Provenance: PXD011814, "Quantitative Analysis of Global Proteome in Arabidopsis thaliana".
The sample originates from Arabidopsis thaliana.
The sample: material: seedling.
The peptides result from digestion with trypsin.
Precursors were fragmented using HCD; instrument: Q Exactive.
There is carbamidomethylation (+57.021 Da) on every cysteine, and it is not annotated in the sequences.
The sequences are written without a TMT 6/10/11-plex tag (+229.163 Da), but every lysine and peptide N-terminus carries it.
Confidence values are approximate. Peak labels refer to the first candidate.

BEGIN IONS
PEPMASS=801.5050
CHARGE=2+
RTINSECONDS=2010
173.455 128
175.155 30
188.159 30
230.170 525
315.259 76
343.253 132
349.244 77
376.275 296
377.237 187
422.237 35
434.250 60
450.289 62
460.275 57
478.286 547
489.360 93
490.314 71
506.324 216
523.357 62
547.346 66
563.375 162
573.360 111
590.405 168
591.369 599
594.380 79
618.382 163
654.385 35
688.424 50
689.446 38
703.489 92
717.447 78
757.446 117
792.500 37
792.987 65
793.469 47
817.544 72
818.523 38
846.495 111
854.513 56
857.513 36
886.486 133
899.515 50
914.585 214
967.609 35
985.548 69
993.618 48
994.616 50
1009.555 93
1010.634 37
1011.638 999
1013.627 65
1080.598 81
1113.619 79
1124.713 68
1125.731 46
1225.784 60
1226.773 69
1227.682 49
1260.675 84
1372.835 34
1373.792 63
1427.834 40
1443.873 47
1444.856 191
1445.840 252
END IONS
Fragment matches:
376.275 → y1
489.360 → y2
590.405 → y3
703.489 → y4
817.544 → y5
914.585 → y6
1011.638 → y7
506.324 → y7(2+)
1124.713 → y8
1225.784 → y9
377.237 → b1
478.286 → b2
591.369 → b3
688.424 → b4
899.515 → b6
993.618 → y7-18
994.616 → y7-17
460.275 → b2-18
573.360 → b3-18
349.244 → a1
450.289 → a2
563.375 → a3
792.500 → parent-18(2+)
792.987 → parent-17(2+)
422.237 → int. LPPN
230.170 → whole tag
Top hit: FTLPPNLTLK (confidence 99%)
PTMs: only the fixed ones
Formula: C71[13C]8H130N14[15N]2O18
Calculated mass: 1600.9958 Da
Mass error: -0.2 ppm
Intensity explained: 63%
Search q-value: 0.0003
Observed mass: 1600.995 Da